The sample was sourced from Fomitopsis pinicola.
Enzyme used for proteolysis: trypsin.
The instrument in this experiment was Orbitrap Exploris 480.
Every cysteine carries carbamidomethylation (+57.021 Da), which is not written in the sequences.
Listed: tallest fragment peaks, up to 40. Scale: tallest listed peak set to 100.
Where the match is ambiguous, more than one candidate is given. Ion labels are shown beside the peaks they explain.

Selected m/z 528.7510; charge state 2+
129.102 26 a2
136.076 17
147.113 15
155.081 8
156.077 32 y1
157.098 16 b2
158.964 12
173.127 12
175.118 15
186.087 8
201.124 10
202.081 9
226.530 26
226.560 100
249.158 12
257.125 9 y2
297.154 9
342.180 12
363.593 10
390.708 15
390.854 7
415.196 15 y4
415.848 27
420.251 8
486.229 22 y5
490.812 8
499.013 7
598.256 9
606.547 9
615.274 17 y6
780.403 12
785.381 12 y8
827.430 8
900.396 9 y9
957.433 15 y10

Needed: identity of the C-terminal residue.
H, that is, histidine.

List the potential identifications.
VGDGLEAGTTH
Posterior probability: 0.99
Close rivals: none